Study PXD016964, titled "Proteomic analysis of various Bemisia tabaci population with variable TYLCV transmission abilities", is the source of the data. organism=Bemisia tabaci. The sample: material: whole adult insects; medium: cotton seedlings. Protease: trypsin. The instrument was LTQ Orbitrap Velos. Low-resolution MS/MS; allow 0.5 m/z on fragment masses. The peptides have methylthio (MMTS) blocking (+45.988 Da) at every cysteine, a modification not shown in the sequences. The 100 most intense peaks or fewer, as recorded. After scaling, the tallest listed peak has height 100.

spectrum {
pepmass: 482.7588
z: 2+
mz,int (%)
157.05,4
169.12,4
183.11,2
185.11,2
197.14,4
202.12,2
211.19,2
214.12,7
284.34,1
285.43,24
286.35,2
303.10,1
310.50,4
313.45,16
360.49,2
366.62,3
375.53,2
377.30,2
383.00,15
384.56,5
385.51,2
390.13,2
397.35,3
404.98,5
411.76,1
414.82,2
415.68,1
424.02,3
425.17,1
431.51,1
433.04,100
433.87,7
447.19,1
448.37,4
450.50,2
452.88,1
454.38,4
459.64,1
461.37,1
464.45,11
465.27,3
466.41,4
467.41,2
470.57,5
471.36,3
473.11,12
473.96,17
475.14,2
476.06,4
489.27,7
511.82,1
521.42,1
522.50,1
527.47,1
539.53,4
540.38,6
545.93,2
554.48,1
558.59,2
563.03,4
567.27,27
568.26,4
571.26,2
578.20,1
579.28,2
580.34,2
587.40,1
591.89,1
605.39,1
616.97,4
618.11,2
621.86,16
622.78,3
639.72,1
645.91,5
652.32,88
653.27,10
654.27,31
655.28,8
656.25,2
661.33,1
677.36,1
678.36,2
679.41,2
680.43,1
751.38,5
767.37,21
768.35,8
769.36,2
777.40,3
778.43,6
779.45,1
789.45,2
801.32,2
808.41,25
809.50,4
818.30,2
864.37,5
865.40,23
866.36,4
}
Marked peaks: {"489.27": "y4+", "652.32": "y5+ +Y", "751.38": "y6+ +V", "808.41": "y7+ +G", "865.40": "y8+ +G", "433.04": "y8++", "157.05": "b2+ +VG", "214.12": "b3+ +G", "818.30": "b8+", "801.32": "b8-NH3+", "473.96": "prec-H2O++", "653.27": "y5+ 13C", "809.50": "y7+ 13C", "866.36": "y8+ 13C"}
Top candidate: VGGVYENVK
Match confidence: almost certain
Modifications: none
Formula: C43H69N11O14
Theoretical neutral mass: 963.5025 Da
Bonds covered: 6 of 8
Protein: Tumor protein D54 (BEMITA_LOCUS809, A0A9N9ZWY2)
Location: 336-344
Measured neutral mass: 963.503 Da
Order taken from the database: E6-V8